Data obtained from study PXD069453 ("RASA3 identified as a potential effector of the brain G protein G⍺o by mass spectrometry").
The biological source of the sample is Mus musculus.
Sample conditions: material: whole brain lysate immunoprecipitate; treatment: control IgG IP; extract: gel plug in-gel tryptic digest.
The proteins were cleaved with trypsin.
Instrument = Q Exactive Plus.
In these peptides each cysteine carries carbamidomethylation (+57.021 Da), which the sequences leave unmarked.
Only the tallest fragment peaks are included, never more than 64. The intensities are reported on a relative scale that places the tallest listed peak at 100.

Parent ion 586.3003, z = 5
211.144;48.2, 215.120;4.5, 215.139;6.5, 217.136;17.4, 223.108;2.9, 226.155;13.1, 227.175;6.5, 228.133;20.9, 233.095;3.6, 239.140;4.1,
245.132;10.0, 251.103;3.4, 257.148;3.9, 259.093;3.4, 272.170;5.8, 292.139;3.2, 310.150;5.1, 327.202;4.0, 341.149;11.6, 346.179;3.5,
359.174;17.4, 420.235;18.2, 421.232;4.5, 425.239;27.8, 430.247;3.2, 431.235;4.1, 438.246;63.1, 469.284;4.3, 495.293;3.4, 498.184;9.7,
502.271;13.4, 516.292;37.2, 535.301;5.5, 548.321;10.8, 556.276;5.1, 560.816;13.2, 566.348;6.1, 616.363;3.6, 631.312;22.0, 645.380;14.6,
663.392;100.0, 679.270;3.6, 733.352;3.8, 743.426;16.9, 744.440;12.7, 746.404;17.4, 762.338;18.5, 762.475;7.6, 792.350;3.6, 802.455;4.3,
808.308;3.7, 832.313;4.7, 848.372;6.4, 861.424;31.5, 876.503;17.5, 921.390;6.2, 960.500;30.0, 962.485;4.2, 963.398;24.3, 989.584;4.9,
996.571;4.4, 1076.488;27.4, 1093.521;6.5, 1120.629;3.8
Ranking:
1. [Acetyl]-LEERYDDLKEEMTLMLNVPKPGHK (very low, 35%)
2. other (medium, 65%)
Neutral mass: 2926.465 Da
Peak identities: y6 (663.392), y4 (438.246), b8 (1076.488), b7 (963.398), y4-H2O (420.235), y8 (876.503), int(MLN) (359.174), y10++ (560.816), b6 (848.372), y5 (566.348), y9 (989.584), int(LNV) (327.202), a2 (257.148), b5 (733.352), y10 (1120.629), int(MTL) (346.179), y9++ (495.293), int(PGH) (292.139), y8-NH3++ (430.247)